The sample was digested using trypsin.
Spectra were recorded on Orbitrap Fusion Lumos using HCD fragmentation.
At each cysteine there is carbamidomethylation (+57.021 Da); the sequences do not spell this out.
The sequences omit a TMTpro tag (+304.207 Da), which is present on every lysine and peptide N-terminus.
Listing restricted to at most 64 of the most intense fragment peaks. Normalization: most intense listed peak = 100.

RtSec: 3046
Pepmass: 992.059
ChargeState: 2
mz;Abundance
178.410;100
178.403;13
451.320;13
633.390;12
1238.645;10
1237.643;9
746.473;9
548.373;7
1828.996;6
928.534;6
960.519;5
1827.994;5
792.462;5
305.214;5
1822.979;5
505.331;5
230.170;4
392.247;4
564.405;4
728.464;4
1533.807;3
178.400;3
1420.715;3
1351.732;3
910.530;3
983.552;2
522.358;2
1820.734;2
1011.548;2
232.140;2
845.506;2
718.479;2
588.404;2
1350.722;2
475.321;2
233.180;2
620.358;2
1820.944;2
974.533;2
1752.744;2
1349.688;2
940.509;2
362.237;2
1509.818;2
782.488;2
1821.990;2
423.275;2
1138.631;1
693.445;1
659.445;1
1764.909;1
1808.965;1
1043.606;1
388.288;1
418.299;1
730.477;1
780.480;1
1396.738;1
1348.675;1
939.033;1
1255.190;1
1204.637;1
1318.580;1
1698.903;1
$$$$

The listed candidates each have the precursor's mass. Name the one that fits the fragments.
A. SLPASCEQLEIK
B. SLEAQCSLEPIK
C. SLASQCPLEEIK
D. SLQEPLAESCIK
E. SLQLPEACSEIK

Answer: E

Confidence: confident
Interpreted peaks: {"305.214": "whole tag", "392.247": "b1", "451.320": "y1", "505.331": "b2", "564.405": "y2", "633.390": "b3", "693.445": "y3", "718.479": "a4", "728.464": "b4-H2O", "746.473": "b4", "780.480": "y4", "940.509": "y5", "983.552": "prec-NH3^2+", "1011.548": "y6", "1043.606": "b7", "1237.643": "y8", "1238.645": "y8 iso1", "1350.722": "y9", "1351.732": "y9 iso1"}